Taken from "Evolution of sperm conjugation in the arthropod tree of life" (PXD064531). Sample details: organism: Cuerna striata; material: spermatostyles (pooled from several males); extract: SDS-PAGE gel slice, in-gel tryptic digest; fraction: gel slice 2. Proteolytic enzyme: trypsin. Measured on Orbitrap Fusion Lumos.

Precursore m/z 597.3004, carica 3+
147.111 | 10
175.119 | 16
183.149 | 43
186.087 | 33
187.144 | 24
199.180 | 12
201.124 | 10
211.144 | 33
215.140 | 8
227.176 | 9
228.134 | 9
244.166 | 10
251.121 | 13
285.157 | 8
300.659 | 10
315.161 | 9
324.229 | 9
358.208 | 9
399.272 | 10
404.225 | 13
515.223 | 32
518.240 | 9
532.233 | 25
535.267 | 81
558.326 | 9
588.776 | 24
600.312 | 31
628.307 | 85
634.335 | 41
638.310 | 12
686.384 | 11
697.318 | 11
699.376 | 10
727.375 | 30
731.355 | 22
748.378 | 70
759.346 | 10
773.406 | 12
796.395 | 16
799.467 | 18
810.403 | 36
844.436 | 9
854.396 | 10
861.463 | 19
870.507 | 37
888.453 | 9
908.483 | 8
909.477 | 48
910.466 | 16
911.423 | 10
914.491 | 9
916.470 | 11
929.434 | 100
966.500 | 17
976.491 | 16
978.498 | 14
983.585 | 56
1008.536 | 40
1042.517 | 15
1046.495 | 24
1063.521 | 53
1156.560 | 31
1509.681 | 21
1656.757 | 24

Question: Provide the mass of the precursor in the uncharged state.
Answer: Subtract 1.00728 from the m/z and multiply the result by 3: 1788.879 Da.

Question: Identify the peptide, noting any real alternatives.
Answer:
* ERDNLVSDLNVMQTR	99%

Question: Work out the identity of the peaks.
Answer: 175.12 (y1), 228.13 (internal-NL), 404.23 (y3), 515.22 (b4), 518.24 (y4-NH3), 535.27 (y4), 600.31 (a5), 628.31 (b5), 634.34 (y5), 699.38 (a6), 727.38 (b6), 731.36 (y6-NH3), 748.38 (y6), 796.40 (b7-H2O), 844.44 (y7-NH3), 861.46 (y7), 911.42 (b8-H2O), 929.43 (b8), 976.49 (y8), 1042.52 (b9), 1046.50 (y9-NH3), 1063.52 (y9), 1156.56 (b10)

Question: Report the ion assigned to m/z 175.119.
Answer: m/z 175.119 corresponds to y1, i.e. the last residue (R), charge 1+.

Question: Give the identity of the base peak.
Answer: It is b8 at m/z 929.434: the first 8 residues (ERDNLVSD), charge 1+.

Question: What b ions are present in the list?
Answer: b4, b5, b6, b8, b9 and b10.